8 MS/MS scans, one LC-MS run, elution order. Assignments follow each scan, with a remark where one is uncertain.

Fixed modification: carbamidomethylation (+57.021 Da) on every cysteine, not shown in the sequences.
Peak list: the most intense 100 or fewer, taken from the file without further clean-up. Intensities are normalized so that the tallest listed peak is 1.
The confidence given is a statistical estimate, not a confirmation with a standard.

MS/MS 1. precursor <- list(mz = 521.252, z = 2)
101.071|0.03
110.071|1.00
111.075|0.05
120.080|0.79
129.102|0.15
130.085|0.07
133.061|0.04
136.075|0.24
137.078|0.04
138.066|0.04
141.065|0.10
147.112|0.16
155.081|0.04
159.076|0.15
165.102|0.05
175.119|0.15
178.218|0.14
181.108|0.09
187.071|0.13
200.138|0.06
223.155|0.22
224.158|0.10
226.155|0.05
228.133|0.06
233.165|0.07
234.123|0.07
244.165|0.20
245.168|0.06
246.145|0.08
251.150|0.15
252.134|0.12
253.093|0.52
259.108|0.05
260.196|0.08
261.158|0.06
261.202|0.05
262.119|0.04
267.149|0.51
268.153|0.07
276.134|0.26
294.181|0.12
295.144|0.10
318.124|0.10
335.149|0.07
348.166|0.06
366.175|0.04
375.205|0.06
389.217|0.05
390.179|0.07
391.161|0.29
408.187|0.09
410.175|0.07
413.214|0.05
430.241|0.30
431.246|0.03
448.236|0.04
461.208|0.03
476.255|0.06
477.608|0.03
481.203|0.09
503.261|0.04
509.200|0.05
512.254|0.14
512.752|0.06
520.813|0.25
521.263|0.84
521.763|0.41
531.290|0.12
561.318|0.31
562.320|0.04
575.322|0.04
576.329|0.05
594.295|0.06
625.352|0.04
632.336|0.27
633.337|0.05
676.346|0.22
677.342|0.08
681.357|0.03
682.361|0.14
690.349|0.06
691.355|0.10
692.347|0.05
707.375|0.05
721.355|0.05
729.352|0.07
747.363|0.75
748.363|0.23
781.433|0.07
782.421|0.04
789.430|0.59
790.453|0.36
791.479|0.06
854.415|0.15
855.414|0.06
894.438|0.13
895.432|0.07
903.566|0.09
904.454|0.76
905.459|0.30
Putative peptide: FFDTTPTGR
Confidence: 0.99
Other possibilities: none
Mods: none | Chemical formula: C47H68N12O15 | Calculated monoisotopic mass: 1040.4927 Da | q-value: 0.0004 | Neutral mass: 1040.489 Da
Peaks accounted for: 175.119: y1, 430.241: y4, 531.290: y5, 632.336: y6, 747.363: y7, 894.438: y8, 295.144: b2, 410.175: b3, 413.214: y4-NH3, 729.352: y7-H2O, 267.149: a2, 512.254: precursor-H2O 2+, 120.080: immonium F, 268.153: a2 13C, 431.246: y4 13C, 512.752: precursor-H2O 2+ 13C, 633.337: y6 13C, 748.363: y7 13C
Probable second peptide in the scan: HDLDLICR (2+, m/z 521.26): 253.093: b2, 335.149: y2, 366.175: b3, 448.236: y3, 481.203: b4, 561.318: y4, 676.346: y5, 707.375: b6, 789.430: y6, 904.454: y7

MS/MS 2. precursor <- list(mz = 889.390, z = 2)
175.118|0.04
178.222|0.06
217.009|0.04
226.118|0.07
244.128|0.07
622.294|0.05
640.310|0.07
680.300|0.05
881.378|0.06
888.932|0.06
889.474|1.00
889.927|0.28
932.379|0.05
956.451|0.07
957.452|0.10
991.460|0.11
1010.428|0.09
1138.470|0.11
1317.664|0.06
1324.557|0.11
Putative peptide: (pyro)-QVDKWQEEYNGGEGR
Confidence: 0.90
Other possibilities: none
Mods: cyclisation to pyroglutamate on the N-terminus | Chemical formula: C76H108N22O28 | Calculated monoisotopic mass: 1776.7703 Da | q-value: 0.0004 | Neutral mass: 1776.765 Da
Peaks accounted for: 175.118: y1, 881.378: y8, 1010.428: y9, 1138.470: y10, 1324.557: y11, 640.310: b5, 622.294: b5-H2O, 244.128: internal-DK

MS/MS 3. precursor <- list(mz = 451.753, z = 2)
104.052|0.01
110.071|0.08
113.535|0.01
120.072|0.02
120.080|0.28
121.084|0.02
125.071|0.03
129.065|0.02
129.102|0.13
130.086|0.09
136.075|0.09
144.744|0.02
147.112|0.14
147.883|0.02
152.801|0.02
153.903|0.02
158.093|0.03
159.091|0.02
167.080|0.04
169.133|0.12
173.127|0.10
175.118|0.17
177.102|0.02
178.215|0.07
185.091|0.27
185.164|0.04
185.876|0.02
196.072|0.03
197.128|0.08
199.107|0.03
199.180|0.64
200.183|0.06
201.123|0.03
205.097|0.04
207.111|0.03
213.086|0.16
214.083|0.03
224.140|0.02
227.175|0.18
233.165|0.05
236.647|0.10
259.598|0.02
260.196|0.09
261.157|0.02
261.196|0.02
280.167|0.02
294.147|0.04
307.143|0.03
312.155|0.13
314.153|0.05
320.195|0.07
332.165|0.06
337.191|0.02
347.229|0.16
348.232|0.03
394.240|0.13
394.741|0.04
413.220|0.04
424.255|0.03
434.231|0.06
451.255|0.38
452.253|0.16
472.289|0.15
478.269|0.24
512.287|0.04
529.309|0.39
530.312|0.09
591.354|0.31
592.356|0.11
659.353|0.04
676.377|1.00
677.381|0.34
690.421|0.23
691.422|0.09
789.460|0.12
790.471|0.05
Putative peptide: DPVLMSLK
Confidence: 0.99
Other possibilities: none
Mods: none | Chemical formula: C40H71N9O12S | Calculated monoisotopic mass: 901.4943 Da | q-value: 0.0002 | Neutral mass: 901.491 Da
Peaks accounted for: 147.112: y1, 260.196: y2, 347.229: y3, 478.269: y4, 591.354: y5, 690.421: y6, 394.240: y7 2+, 213.086: b2, 312.155: b3, 129.102: y1-H2O, 130.086: y1-NH3, 294.147: b3-H2O, 185.091: a2, 314.153: internal-LMS-H2O, 332.165: internal-LMS, 104.052: immonium M, 348.232: y3 13C, 394.741: y7 2+ 13C, 592.356: y5 13C, 691.422: y6 13C
Probable second peptide in the scan: LLFGPTVR (2+, m/z 451.78): 175.118: y1, 227.175: b2, 472.289: y4, 529.309: y5, 676.377: y6, 789.460: y7

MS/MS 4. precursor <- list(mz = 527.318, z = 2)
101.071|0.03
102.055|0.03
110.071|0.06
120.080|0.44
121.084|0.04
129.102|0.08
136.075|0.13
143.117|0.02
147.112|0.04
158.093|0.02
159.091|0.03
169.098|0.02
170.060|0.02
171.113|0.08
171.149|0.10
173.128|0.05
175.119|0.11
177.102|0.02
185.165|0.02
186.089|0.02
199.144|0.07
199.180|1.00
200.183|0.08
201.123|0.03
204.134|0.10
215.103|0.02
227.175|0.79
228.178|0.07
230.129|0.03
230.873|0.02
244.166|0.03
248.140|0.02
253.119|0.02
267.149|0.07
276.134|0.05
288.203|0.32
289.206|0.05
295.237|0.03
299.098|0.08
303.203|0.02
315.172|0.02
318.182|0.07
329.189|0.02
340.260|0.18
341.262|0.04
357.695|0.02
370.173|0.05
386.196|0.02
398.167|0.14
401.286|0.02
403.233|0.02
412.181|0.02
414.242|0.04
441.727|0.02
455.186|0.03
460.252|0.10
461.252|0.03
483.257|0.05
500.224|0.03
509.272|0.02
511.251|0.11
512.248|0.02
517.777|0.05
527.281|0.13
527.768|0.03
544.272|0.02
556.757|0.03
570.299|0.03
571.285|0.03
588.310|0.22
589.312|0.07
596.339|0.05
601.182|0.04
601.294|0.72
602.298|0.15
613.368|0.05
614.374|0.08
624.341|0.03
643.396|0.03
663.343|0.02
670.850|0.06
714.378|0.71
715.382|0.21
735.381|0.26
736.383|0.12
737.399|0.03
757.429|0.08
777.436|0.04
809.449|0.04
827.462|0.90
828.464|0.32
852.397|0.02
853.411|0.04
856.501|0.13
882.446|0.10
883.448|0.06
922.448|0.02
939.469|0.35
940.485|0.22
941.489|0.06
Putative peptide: LLLPTPSQGK
Confidence: 0.90
Other possibilities: none
Mods: none | Chemical formula: C48H84N12O14 | Calculated monoisotopic mass: 1052.6230 Da | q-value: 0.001 | Neutral mass: 1052.621 Da
Peaks accounted for: 147.112: y1, 204.134: y2, 714.378: y7, 357.695: y7 2+, 827.462: y8, 227.175: b2, 340.260: b3, 129.102: y1-H2O, 809.449: y8-H2O, 199.180: a2, 158.093: internal-QG-CO, 186.089: internal-QG, 370.173: internal-PSQG, 511.251: internal-PTPSQ, 101.071: immonium Q, 200.183: a2 13C, 228.178: b2 13C, 341.262: b3 13C, 715.382: y7 13C, 828.464: y8 13C
Probable second peptide in the scan: IGFFQGDIR (2+, m/z 526.78): 171.113: b2, 175.119: y1, 288.203: y2, 318.182: b3, 403.233: y3, 460.252: y4, 588.310: y5, 735.381: y6, 882.446: y7, 939.469: y8

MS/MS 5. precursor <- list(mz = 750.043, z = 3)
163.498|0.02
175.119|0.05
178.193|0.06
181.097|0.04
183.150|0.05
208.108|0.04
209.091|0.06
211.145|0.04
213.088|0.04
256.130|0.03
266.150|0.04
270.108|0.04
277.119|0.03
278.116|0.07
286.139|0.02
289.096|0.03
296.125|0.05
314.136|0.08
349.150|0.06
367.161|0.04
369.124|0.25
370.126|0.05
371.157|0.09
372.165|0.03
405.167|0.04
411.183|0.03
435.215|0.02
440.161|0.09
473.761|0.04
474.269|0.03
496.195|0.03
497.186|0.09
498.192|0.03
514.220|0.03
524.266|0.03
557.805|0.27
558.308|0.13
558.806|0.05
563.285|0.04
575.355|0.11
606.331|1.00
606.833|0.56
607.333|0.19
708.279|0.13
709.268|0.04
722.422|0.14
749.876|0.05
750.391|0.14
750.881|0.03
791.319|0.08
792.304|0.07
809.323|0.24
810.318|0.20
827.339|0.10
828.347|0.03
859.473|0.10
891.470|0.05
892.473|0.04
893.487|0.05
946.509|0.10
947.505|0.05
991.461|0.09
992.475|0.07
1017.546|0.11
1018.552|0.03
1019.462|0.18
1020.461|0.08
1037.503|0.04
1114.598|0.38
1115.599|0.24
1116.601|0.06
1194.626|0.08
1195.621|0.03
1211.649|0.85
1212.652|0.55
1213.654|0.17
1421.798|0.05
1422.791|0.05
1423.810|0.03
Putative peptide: QPCAGPDTPIPPASHFSLSLR
Confidence: 0.90
Other possibilities: none
Mods: only the fixed ones | Chemical formula: C99H154N28O30S | Calculated monoisotopic mass: 2247.1106 Da | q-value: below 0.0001 | Neutral mass: 2247.107 Da
Peaks accounted for: 175.119: y1, 575.355: y5, 722.422: y6, 859.473: y7, 946.509: y8, 473.761: y8 2+, 1017.546: y9, 1114.598: y10, 557.805: y10 2+, 1211.649: y11, 606.331: y11 2+, 1421.798: y13, 827.339: b8, 1037.503: b20 2+, 1194.626: y11-NH3, 208.108: b2-H2O, 209.091: b2-NH3, 369.124: b3-NH3, 440.161: b4-NH3, 496.195: b5-H2O, 497.186: b5-NH3, 708.279: b7-H2O, 709.268: b7-NH3, 809.323: b8-H2O, 1019.462: b10-H2O, 183.150: internal-PI-CO, 211.145: internal-PI, 213.088: internal-PD, 256.130: internal-PAS, 266.150: internal-PPA, 270.108: internal-GPD, 289.096: internal-CAG, 296.125: internal-PDT-H2O, 314.136: internal-PDT, 371.157: internal-GPDT, 372.165: internal-SHF, 370.126: b3-NH3 13C, 498.192: b5-NH3 13C, 558.308: y10 2+ 13C, 558.806: y10 2+ 13C2, 606.833: y11 2+ 13C, 607.333: y11 2+ 13C2, 828.347: b8 13C, 947.505: y8 13C, 1018.552: y9 13C, 1020.461: b10-H2O 13C, 1115.599: y10 13C, 1116.601: y10 13C2, 1195.621: y11-NH3 13C, 1212.652: y11 13C, 1213.654: y11 13C2, 1422.791: y13 13C

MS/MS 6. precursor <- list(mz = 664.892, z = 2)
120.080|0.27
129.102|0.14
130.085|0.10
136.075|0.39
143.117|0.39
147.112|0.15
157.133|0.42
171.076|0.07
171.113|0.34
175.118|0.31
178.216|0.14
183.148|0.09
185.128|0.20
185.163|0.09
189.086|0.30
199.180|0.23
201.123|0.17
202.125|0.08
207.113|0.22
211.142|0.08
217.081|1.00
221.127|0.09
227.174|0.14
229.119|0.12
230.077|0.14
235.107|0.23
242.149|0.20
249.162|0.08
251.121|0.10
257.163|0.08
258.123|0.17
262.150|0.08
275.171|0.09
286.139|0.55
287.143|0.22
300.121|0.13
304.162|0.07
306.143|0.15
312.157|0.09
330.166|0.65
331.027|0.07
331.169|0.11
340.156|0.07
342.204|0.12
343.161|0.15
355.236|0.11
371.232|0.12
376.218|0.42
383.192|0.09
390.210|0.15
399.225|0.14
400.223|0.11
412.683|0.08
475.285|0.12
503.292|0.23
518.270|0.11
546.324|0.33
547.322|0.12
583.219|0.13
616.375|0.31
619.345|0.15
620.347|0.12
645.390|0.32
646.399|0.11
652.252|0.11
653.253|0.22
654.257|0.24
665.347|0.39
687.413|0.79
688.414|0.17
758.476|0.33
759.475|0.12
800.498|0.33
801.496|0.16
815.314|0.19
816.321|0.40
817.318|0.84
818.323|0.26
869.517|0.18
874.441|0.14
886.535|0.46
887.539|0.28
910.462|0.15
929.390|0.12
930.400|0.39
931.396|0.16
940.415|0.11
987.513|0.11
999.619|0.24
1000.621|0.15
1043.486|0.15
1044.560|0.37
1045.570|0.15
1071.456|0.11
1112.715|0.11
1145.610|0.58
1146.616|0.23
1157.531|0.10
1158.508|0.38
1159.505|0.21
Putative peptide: SELIQLVAVTQK
Confidence: 0.99
Other possibilities: none
Mods: none | Chemical formula: C59H105N15O19 | Calculated monoisotopic mass: 1327.7711 Da | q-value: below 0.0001 | Neutral mass: 1327.769 Da
Peaks accounted for: 147.112: y1, 275.171: y2, 376.218: y3, 475.285: y4, 546.324: y5, 645.390: y6, 758.476: y7, 886.535: y8, 999.619: y9, 217.081: b2, 330.166: b3, 129.102: y1-H2O, 130.085: y1-NH3, 371.232: y7-NH3 2+, 312.157: b3-H2O, 189.086: a2, 355.236: internal-LIQ, 331.169: b3 13C, 646.399: y6 13C, 759.475: y7 13C, 887.539: y8 13C, 1000.621: y9 13C

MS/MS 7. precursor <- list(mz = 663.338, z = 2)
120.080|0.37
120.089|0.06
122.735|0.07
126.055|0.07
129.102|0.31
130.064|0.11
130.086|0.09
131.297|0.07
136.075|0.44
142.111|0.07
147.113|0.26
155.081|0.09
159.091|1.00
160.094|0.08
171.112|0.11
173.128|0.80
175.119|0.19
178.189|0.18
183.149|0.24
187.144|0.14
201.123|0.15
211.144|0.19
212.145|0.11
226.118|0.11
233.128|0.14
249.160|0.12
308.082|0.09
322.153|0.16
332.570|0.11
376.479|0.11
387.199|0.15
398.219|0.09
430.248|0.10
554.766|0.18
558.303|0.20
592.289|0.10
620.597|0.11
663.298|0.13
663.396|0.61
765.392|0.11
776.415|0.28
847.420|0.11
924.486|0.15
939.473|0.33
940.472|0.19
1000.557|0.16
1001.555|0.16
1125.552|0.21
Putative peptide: SLWYTLHFMK
Confidence: 0.90
Other possibilities: none
Mods: none | Chemical formula: C65H92N14O14S | Calculated monoisotopic mass: 1324.6638 Da | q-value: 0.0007 | Neutral mass: 1324.661 Da
Peaks accounted for: 147.113: y1, 776.415: y6, 939.473: y7, 1125.552: y8, 201.123: b2, 387.199: b3, 129.102: y1-H2O, 130.086: y1-NH3, 554.766: y8-NH3 2+, 173.128: a2, 398.219: internal-LHF, 120.080: immonium F, 136.075: immonium Y, 159.091: immonium W, 160.094: immonium W 13C, 940.472: y7 13C

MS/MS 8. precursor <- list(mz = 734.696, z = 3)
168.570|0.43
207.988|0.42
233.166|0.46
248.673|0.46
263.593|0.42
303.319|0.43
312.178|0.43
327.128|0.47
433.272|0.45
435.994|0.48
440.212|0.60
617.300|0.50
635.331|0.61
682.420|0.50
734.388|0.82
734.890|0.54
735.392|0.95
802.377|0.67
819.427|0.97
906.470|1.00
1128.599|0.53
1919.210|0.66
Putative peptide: LCQSEALYAFLSPSPDYLK
Confidence: 0.60
Other possibilities: none
Neutral mass: 2201.066 Da
Peaks accounted for: 635.331: y5, 819.427: y7, 906.470: y8, 802.377: b7

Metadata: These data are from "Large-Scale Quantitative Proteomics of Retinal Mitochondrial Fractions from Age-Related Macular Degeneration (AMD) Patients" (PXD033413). Sample origin: Homo sapiens. Conditions of this sample: material: retinal pigment epithelium, organelle-enriched fraction; clinical group: no AMD (Minnesota Grading System stage 1). Proteins were proteolysed with trypsin. Measured on Orbitrap Fusion Lumos.